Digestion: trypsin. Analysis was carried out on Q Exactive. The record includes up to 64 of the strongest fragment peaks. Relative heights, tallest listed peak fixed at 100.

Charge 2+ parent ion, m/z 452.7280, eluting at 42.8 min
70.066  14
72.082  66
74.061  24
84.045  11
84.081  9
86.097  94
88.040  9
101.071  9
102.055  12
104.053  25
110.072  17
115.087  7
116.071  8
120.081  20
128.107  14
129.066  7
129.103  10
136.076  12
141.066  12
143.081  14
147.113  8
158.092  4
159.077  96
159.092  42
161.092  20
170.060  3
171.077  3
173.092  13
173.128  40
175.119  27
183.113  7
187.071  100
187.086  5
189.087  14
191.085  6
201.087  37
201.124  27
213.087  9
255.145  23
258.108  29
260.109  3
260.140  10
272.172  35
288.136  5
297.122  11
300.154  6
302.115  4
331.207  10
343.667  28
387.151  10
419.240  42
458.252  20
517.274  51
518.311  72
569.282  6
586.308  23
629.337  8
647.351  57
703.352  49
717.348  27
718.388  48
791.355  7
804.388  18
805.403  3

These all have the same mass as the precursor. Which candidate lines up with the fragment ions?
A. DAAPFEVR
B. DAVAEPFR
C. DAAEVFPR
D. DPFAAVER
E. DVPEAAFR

Answer: C, DAAEVFPR. The b and y ion matches total 5 for A, 4 for B, 9 for C, 2 for D and 1 for E.

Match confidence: very high
What each peak is:
b2: 187.071
a2: 159.077
y4: 518.311
Imm-V: 72.082
y5: 647.351
y6: 718.388
y3: 419.240
internal AE: 201.087
y2: 272.172
b3: 258.108
y1: 175.119
y2-NH3: 255.145
Imm-F: 120.081
internal AA: 143.081
Imm-P: 70.066
internal AE-CO: 173.092
Imm-E: 102.055
Imm-E-H2O: 84.045
b4: 387.151
a1: 88.040
y5-H2O: 629.337
internal AA-CO: 115.087
internal AEV: 300.154
y1-NH3: 158.092